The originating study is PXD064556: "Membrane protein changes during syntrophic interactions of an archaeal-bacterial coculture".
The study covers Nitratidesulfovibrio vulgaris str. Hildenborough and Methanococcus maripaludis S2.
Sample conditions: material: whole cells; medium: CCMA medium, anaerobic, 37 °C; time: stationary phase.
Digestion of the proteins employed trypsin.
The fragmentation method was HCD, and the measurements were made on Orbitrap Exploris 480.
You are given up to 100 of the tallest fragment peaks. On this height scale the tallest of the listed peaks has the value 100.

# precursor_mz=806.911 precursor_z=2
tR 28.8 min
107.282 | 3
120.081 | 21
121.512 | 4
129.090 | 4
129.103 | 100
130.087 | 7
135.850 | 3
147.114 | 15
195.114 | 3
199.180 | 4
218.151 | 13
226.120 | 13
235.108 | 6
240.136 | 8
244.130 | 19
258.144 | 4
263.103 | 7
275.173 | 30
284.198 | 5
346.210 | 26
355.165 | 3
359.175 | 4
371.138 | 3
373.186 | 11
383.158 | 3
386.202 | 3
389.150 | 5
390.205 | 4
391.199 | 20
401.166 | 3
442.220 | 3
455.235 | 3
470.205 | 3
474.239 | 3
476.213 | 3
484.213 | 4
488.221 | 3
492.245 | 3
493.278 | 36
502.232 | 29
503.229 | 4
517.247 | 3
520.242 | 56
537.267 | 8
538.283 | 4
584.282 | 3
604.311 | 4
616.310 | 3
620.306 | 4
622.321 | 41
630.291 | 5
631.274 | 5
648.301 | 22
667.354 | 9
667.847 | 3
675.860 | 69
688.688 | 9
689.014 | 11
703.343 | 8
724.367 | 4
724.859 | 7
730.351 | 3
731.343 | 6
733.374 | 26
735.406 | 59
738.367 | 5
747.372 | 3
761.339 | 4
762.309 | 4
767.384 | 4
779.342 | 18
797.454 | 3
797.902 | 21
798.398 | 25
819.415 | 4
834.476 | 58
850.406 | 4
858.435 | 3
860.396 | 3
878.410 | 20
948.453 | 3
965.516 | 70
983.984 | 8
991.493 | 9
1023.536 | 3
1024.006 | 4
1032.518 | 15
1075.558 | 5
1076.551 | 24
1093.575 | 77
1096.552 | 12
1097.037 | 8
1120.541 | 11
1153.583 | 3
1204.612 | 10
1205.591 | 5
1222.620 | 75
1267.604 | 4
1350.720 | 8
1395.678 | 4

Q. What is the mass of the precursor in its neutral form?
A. 1611.807 Da, the result of (m/z minus 1.00728) times 2.

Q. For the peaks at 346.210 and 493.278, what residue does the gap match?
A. For a gap of 147.068, the match is phenylalanine (F), with residue mass 147.068.

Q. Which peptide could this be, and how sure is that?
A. FDKEQMVIEFAGAK - confident, 99%

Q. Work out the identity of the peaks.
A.
y1 +K 147.114
y2 +A 218.151
y3 +G 275.173
y4 +A 346.210
y5 +F 493.278
y6 +E 622.321
y7 +I 735.406
y8 +V 834.476
y9 +M 965.516
y10 +Q 1093.575
y11 +E 1222.620
y12 +K 1350.720
y12 2+ 675.860
y13 2+ +D 733.374
b2 +FD 263.103
b3 +K 391.199
b4 +E 520.242
b5 +Q 648.301
b6 +M 779.342
b7 +V 878.410
b8 +I 991.493
b9 +E 1120.541
b10 +F 1267.604
b12 +AG 1395.678
y1-H2O 129.103
y1-NH3 130.087
y3-NH3 258.144
y6-H2O 604.311
y10-H2O 1075.558
y10-NH3 1076.551
y10-H2O 2+ 538.283
y11-H2O 1204.612
y11-NH3 1205.591
y12-NH3 2+ 667.354
y13-H2O 2+ 724.367
b3-H2O 373.186
b4-H2O 502.232
b5-H2O 630.291
b5-NH3 631.274
b6-H2O 761.339
b6-NH3 762.309
b7-H2O 860.396
a2 235.108
a4 492.245
a5 620.306
p-H2O 2+ 797.902
p-NH3 2+ 798.398
internal DK 244.130
internal QMV 359.175
internal EQM-H2O 371.138
internal KEQ 386.202
internal EQM 389.150
internal IEF 390.205
internal EQMV 488.221
internal KEQM 517.247
imm(F) 120.081

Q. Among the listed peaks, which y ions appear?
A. y1, y2, y3, y4, y5, y6, y7, y8, y9, y10, y11, y12 and y13.